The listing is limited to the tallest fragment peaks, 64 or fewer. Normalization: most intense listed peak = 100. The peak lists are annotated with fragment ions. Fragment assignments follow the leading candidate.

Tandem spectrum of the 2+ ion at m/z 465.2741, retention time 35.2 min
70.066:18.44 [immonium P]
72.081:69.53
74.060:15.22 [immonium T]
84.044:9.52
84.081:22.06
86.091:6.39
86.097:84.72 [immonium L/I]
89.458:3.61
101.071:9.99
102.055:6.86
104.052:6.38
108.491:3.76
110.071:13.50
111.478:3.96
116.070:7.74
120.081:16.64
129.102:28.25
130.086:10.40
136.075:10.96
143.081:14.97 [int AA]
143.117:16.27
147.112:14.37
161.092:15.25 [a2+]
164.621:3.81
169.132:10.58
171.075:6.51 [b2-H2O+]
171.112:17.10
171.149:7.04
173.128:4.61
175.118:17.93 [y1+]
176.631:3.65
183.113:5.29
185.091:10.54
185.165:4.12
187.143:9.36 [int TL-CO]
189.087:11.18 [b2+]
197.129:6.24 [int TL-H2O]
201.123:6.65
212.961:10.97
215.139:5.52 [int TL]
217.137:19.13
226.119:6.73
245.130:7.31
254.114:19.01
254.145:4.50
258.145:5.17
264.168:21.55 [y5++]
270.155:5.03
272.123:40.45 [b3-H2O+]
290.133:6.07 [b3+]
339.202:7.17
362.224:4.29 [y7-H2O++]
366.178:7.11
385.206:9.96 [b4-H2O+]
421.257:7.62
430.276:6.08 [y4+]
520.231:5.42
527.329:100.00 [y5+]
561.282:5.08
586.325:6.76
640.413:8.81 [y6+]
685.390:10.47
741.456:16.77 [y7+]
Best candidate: STTLPAAIR [high, 99%]
Modified residues: none
Mass error: -0.6 ppm
Cleavages seen: 5 of 8
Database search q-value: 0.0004
Species: Bos taurus

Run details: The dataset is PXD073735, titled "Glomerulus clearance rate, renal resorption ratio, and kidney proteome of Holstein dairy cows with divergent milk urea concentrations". Source species: Bos taurus. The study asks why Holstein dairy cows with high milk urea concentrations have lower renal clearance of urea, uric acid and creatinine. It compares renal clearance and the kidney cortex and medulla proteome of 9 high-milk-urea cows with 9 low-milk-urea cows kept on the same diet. The sample: strain: German Holstein; material: kidney cortex and medulla; medium: total mixed ration, 15% crude protein. Protease: trypsin. The instrument used was Q Exactive HF.